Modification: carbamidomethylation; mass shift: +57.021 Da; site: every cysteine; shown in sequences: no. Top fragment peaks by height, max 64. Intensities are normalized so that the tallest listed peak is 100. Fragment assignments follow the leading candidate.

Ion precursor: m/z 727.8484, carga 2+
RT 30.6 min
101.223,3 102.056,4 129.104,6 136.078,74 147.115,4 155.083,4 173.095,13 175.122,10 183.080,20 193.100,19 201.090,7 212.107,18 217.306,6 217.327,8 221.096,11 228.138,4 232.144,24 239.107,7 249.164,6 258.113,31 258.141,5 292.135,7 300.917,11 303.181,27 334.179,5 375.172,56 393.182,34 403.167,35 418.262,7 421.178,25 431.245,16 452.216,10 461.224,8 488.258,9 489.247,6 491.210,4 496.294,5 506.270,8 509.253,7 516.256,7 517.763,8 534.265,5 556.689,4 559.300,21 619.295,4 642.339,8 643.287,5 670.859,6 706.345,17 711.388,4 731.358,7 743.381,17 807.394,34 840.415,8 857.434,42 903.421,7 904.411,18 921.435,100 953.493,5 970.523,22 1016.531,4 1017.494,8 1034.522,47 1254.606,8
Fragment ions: 175.122 [y1 +R] | 232.144 [y2 +G] | 303.181 [y3 +A] | 431.245 [y4 +Q] | 559.300 [y5 +Q] | 706.345 [y6 +M(ox)] | 807.394 [y7 +T] | 921.435 [y8 +N] | 461.224 [y8²⁺] | 1034.522 [y9 +I] | 517.763 [y9²⁺] | 1254.606 [y11 +GY] | 201.090 [b2 +EA] | 258.113 [b3 +G] | 421.178 [b4 +Y] | 534.265 [b5 +I] | 642.339 [y6-CH4SO] | 857.434 [y8-CH4SO] | 903.421 [y8-H2O] | 904.411 [y8-NH3] | 452.216 [y8-H2O²⁺] | 970.523 [y9-CH4SO] | 1017.494 [y9-NH3] | 509.253 [y9-NH3²⁺] | 619.295 [y11-NH3²⁺] | 183.080 [b2-H2O] | 403.167 [b4-H2O] | 516.256 [b5-H2O] | 102.056 [a1] | 173.095 [a2] | 393.182 [a4] | 506.270 [a5] | 193.100 [int(GY-CO)] | 221.096 [int(GY)] | 228.138 [int(IN)] | 292.135 [int(AGY)] | 334.179 [int(GYI)] | 136.078 [immonium Y]
Likeliest peptide: EAGYINTM(ox)QQAGR
Confidence in the match: near certain
Modified residues: oxidation on M8 | Molecular formula: C59H95N19O22S | Calculated monoisotopic mass: 1453.6620 Da | Precursor error: +13.9 ppm | Intensity explained: 77% | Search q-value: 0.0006 | Protein: LacI family DNA-binding transcriptional regulator (RAK27_08050, A0AAW9JQ64) | Residues: 183-195 | Organism: Carnobacterium maltaromaticum | Observed mass: 1453.682 Da

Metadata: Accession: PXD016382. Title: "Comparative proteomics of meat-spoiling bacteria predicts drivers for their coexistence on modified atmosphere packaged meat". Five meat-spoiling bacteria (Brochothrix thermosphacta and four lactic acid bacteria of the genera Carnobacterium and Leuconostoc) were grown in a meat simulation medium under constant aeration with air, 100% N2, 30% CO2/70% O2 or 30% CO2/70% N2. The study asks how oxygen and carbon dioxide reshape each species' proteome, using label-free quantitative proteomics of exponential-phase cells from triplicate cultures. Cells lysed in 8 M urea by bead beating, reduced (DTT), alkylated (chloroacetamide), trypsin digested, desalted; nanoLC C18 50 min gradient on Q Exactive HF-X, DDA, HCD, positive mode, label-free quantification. Sample details: material: bacterial cells; medium: meat simulation medium; time: exponential growth phase. The proteins had been digested by trypsin. Mass spectrometer: Q Exactive HF-X. Fragmentation method: HCD.